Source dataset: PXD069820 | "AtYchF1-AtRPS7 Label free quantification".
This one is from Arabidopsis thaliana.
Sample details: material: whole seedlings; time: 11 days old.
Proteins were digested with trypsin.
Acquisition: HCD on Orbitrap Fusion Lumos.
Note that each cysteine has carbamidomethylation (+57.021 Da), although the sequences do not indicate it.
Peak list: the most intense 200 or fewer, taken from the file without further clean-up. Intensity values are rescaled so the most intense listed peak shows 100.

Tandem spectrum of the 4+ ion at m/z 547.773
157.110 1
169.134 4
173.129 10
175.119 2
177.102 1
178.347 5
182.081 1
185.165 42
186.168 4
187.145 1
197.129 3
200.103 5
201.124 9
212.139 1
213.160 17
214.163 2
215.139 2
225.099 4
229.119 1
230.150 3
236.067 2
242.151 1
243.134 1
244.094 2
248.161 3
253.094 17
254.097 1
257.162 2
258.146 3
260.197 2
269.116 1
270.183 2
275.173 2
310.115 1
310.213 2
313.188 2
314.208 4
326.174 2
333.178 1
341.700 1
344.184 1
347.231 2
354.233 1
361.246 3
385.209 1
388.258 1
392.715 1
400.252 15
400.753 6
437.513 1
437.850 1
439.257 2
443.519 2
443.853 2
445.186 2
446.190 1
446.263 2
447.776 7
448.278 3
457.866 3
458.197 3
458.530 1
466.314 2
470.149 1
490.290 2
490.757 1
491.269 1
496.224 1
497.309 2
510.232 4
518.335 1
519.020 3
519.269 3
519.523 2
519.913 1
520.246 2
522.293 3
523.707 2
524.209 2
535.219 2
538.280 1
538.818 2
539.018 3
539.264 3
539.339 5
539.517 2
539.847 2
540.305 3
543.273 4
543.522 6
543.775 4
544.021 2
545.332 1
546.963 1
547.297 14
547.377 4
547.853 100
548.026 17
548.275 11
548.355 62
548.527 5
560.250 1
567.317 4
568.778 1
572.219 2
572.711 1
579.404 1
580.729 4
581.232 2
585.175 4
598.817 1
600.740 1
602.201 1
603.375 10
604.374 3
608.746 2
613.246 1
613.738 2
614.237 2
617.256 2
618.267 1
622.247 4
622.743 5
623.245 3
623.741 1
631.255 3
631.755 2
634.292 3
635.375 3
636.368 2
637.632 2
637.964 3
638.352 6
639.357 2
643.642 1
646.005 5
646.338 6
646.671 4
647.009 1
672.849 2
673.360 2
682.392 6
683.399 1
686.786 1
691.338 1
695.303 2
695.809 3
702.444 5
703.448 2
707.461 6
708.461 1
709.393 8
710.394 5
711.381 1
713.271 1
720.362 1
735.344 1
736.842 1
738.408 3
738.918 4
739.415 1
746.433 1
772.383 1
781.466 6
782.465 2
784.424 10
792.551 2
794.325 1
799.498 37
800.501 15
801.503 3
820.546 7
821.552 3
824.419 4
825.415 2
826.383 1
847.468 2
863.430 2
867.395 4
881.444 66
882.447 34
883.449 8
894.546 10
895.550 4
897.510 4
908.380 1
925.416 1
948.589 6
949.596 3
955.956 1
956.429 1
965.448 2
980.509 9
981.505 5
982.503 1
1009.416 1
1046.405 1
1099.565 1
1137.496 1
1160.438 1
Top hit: DHGCDKGFENTKPVLETIK [secure]
PTMs: only the fixed ones
Chemical formula: C94H150N26O32S
Bond coverage: 16 of 18
Observed mass: 2187.063 Da
Ions assigned: 260.197 y2 +IK; 361.246 y3 +T; 490.290 y4 +E; 603.375 y5 +L; 702.444 y6 +V; 799.498 y7 +P; 400.252 y7^2; 636.368 y11^2; 738.408 y13^2 +GF; 646.005 y17^3; 519.020 y18^4 +H; 253.094 b2 +DH; 310.115 b3 +G; 470.149 b4 +C; 585.175 b5 +D; 713.271 b6 +K; 1046.405 b9 +GFE; 523.707 b9^2; 1160.438 b10 +N; 580.729 b10^2; 631.255 b11^2 +T; 695.303 b12^2 +K; 496.224 b13^3 +P; 643.642 b17^3; 572.219 b10-17^2; 622.247 b11-18^2; 622.743 b11-17^2; 686.786 b12-17^2; 956.429 b17-17^2; 225.099 a2; 543.273 parent-18^4; 543.522 parent-17^4; 310.213 internal-PVL; 326.174 internal-LET-18; 344.184 internal-LET; 439.257 internal-PVLE; 540.305 internal-PVLET; 254.097 b2+i; 400.753 y7^2+i; 519.269 y18^4+i; 519.523 y18^4+2i; 524.209 b9^2+i; 543.775 parent-17^4+i; 544.021 parent-17^4+2i; 581.232 b10^2+i; 604.374 y5+i; 623.245 b11-17^2+i; 623.741 b11-17^2+2i; 631.755 b11^2+i; 646.338 y17^3+i; 646.671 y17^3+2i; 647.009 y17^3+3i; 695.809 b12^2+i; 703.448 y6+i; 800.501 y7+i; 801.503 y7+2i